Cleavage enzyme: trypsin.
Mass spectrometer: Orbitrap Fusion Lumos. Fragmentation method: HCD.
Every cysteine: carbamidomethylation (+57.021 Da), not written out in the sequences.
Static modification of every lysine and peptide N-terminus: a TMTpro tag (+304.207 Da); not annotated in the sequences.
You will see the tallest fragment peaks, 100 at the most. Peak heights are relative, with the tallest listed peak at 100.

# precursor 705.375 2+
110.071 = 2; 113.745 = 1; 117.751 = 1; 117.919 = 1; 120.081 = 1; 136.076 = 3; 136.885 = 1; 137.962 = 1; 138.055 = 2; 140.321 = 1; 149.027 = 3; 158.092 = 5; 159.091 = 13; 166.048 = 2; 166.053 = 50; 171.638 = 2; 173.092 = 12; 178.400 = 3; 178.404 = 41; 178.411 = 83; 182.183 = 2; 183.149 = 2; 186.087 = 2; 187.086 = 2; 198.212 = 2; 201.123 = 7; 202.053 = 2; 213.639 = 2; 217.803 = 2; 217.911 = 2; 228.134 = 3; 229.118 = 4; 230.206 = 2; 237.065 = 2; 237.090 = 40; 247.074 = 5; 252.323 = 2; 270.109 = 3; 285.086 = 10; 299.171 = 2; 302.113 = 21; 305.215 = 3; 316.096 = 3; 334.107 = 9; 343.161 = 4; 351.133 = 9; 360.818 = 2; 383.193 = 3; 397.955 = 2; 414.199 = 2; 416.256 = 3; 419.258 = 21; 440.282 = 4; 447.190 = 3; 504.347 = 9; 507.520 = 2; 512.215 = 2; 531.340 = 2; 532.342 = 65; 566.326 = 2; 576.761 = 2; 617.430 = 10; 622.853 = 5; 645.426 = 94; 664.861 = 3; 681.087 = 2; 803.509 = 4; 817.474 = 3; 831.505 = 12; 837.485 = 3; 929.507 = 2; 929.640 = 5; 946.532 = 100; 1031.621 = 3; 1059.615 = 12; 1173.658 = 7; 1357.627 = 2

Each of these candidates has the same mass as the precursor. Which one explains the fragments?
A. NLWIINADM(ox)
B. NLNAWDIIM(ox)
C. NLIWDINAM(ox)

C, sequence NLIWDINAM(ox). b and y ion matches: 4 for A, 3 for B and 10 for C.

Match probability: 0.99
Fragment ions:
| m/z | ion |
|---|---|
| 166.05 | y1+ |
| 237.09 | y2+ |
| 351.13 | y3+ |
| 419.26 | b1+ |
| 532.34 | b2+ |
| 645.43 | b3+ |
| 831.51 | b4+ |
| 946.53 | b5+ |
| 1059.62 | b6+ |
| 1173.66 | b7+ |
| 173.09 | y2-CH4SO+ |
| 334.11 | y3-NH3+ |
| 447.19 | y4-NH3+ |
| 929.51 | b5-NH3+ |
| 504.35 | a2+ |
| 617.43 | a3+ |
| 803.51 | a4+ |
| 1031.62 | a6+ |
| 158.09 | int(NA-CO) |
| 186.09 | int(NA) |
| 201.12 | int(DI-CO) |
| 228.13 | int(IN) |
| 229.12 | int(DI) |
| 299.17 | int(INA) |
| 302.11 | int(WD) |
| 343.16 | int(DIN) |
| 414.20 | int(DINA) |
| 159.09 | imm(W) |
| 305.22 | tag ion |